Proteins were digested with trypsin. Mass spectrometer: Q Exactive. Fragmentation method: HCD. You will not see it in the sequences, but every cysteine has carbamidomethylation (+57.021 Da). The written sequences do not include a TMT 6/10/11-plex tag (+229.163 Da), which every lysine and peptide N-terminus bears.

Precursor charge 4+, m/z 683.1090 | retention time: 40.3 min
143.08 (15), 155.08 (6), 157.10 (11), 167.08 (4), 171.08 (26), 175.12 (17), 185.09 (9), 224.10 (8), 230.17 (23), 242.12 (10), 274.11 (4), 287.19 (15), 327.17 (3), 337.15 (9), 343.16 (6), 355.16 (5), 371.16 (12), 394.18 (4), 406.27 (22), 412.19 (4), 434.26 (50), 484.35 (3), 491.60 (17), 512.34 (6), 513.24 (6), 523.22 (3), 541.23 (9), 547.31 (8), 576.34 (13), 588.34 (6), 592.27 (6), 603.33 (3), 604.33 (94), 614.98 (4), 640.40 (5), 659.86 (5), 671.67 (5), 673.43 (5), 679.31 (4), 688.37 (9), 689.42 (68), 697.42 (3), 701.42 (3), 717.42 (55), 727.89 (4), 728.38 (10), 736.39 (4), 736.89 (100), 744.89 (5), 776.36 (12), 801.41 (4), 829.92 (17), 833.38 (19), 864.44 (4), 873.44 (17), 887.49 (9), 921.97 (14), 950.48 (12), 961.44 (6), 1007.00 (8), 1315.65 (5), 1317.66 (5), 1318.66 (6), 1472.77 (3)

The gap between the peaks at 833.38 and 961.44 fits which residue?
The residue matching the gap of 128.06 is glutamine (Q), residue mass 128.06.

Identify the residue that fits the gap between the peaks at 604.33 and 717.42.
Here the gap is 113.09, a match for leucine or isoleucine (L/I) with its residue mass of 113.08.

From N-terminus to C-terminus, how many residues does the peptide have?
It contains 24 residues.

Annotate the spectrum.
y1 175.12 | y6 592.27 | y7 679.31 | y8 776.36 | y9 833.38 | y10 961.44 | y11++ 659.86 | y12++ 688.37 | y13 1472.77 | y13++ 736.89 | y13+++ 491.60 | y14++ 801.41 | y15++ 829.92 | y16++ 873.44 | y17++ 921.97 | y17+++ 614.98 | y18++ 950.48 | y19++ 1007.00 | y19+++ 671.67 | b1 287.19 | b2 434.26 | b3 547.31 | b4 604.33 | b5 717.42 | b7 887.49 | y13-H2O++ 727.89 | y16-H2O++ 864.44 | a2 406.27 | a4 576.34 | a5 689.42 | P(+15.99)G-CO internal 143.08 | GP internal 155.08 | PS-CO internal 157.10 | PS-H2O internal 167.08 | P(+15.99)G internal 171.08 | PS internal 185.09 | GPS-H2O internal 224.10 | GPS internal 242.12 | SGE internal 274.11 | P(+15.99)GPS internal 355.16 | PSGE internal 371.16 | P(+15.99)GPSG internal 412.19 | PGK internal 512.34 | P(+15.99)GPSGE internal 541.23 | PGKQ internal 640.40 | PGKQG internal 697.42 | whole tag 230.17

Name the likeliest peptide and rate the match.
1. GFP(+15.99)GLP(+15.99)GPSGEPGKQGPSGSSGER: fairly confident, 90%